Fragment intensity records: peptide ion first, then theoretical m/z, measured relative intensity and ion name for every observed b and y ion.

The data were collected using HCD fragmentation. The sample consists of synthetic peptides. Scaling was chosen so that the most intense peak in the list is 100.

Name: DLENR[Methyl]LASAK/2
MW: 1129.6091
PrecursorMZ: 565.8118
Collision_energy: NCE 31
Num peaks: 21
147.113 75 y1
218.150 39 y2
229.118 28 b2
305.182 41 y3
321.664 3 b5(2+)
358.161 6 b3
376.219 16 y4
387.235 43 y7(2+)
413.725 6 b7(2+)
451.756 25 y8(2+)
457.241 7 b8(2+)
489.303 10 y5
508.298 100 y9(2+)
642.321 15 b5
659.420 4 y6
755.405 17 b6
773.463 19 y7
826.442 48 b7
902.505 38 y8
913.474 56 b8
984.511 82 b9

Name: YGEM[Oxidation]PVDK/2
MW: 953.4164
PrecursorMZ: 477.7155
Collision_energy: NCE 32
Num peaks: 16
147.113 15 y1
221.092 39 b2
262.140 34 y2
303.152 1 y5(2+)
350.135 20 b3
361.208 4 y3
367.673 2 y6(2+)
396.184 2 y7(2+)
458.261 84 y4
497.170 16 b4
594.223 1 b5
605.296 25 y5
693.291 2 b6
734.339 22 y6
791.360 100 y7
808.318 1 b7

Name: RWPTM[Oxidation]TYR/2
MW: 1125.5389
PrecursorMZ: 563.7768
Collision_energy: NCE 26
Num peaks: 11
175.119 100 y1
338.182 15 y2
343.188 43 b2
395.189 6 b6(2+)
485.726 7 y7(2+)
541.288 23 b4
688.324 16 b5
784.366 52 y6
789.371 29 b6
952.435 67 b7
970.445 98 y7

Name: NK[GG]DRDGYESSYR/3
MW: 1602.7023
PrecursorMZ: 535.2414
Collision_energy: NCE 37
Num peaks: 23
175.119 25 y1
213.111 1 y3(2+)
256.627 2 y4(2+)
338.182 14 y2
357.188 7 b2
372.175 2 b5(2+)
400.686 1 b6(2+)
402.680 2 y6(2+)
425.214 25 y3
431.190 7 y7(2+)
472.215 2 b3
482.218 2 b7(2+)
512.246 100 y4
566.755 34 y9(2+)
624.268 94 y10(2+)
641.289 57 y5
743.343 4 b5
745.337 54 y11(2+)
800.365 5 b6
804.352 8 y6
861.374 19 y7
963.428 3 b7
976.401 9 y8

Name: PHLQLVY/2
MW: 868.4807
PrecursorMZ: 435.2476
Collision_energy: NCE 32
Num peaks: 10
182.081 82 y1
235.119 70 b2
238.634 12 b4(2+)
281.150 7 y2
295.176 2 b5(2+)
348.203 22 b3
476.262 100 b4
522.292 2 y4
589.346 85 b5
688.414 10 b6

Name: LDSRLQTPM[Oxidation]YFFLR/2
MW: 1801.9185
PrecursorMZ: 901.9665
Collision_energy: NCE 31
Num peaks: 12
175.119 10 y1
435.271 1 y3
472.251 2 b4
713.394 2 b6
758.369 1 b12(2+)
787.911 100 y12(2+)
814.442 2 b7
892.439 2 y6
989.491 4 y7
1090.539 1 y8
1218.598 1 y9
1628.814 1 b13

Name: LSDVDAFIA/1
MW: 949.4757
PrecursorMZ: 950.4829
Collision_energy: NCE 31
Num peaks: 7
201.123 21 b2
203.139 16 y2
316.150 100 b3
415.219 26 b4
530.246 44 b5
601.283 63 b6
748.351 48 b7

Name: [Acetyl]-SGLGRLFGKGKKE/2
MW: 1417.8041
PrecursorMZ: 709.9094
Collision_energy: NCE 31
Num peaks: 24
148.060 1 y1
276.155 49 y2
300.155 5 b3
357.177 2 b4
404.250 7 y3
461.272 14 y4
508.288 6 b10(2+)
513.278 8 b5
560.335 2 y10(2+)
572.335 62 b11(2+)
589.367 3 y5
616.877 1 y11(2+)
626.362 5 b6
636.383 100 b12(2+)
645.388 17 y12(2+)
646.388 7 y6
773.430 11 b7
793.457 3 y7
830.452 7 b8
906.541 1 y8
958.547 30 b9
1015.568 12 b10
1119.663 2 y10
1143.663 32 b11

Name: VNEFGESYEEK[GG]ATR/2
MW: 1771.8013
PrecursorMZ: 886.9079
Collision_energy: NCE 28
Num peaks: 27
175.119 8 y1
214.119 37 b2
276.167 10 y2
343.161 54 b3
347.204 18 y3
490.230 8 b4
547.251 3 b5
549.265 2 y8(2+)
589.342 15 y4
613.786 1 y9(2+)
642.297 7 y10(2+)
676.294 5 b6
715.831 21 y11(2+)
718.384 19 y5
763.326 2 b7
780.352 18 y12(2+)
837.374 17 y13(2+)
847.427 33 y6
1010.490 41 y7
1055.432 2 b9
1097.522 83 y8
1226.565 25 y9
1283.586 100 y10
1426.612 2 b11
1430.655 47 y11
1559.697 12 y12
1673.740 1 y13

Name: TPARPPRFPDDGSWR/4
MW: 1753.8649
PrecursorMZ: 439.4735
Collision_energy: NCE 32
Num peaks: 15
175.119 4 y1
199.108 1 b2
361.198 8 y2
416.683 1 y7(2+)
448.230 5 y3
505.252 13 y4
519.595 25 y13(3+)
551.946 100 y14(3+)
568.304 1 b10(2+)
616.794 2 y10(2+)
620.279 7 y5
625.817 1 b11(2+)
654.328 1 b12(2+)
665.320 9 y11(2+)
832.358 2 y7

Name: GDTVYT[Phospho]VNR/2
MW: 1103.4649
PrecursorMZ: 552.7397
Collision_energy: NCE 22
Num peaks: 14
173.056 4 b2
175.119 3 y1
274.103 28 b3
289.162 21 y2
366.657 5 y5(2+)
373.172 23 b4
388.230 6 y3
416.192 6 y6(2+)
466.716 28 y7(2+)
536.235 6 b5
569.244 23 y4
732.308 100 y5
831.376 20 y6
932.424 6 y7

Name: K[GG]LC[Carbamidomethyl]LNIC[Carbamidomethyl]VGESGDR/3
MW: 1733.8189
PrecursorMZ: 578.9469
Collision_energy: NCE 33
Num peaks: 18
175.119 15 y1
347.167 5 y3
356.229 6 b2
360.170 2 y7(2+)
372.197 7 b5(2+)
428.739 5 b6(2+)
434.199 23 y4
440.185 3 y8(2+)
516.260 12 b3
563.242 12 y5
620.263 100 y6
629.344 12 b4
719.332 54 y7
743.387 35 b5
856.471 22 b6
879.362 33 y8
992.447 3 y9
1016.502 6 b7

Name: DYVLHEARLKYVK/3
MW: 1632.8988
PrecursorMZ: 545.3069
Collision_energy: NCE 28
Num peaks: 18
147.113 10 y1
246.181 4 y2
279.098 52 b2
378.166 22 b3
409.245 3 y3
439.285 12 y7(2+)
491.250 2 b4
503.806 10 y8(2+)
572.335 58 y9(2+)
613.338 3 b10(2+)
628.309 2 b5
628.877 100 y10(2+)
678.411 94 y11(2+)
694.870 7 b11(2+)
744.404 12 b12(2+)
757.352 4 b6
759.943 2 y12(2+)
1006.604 2 y8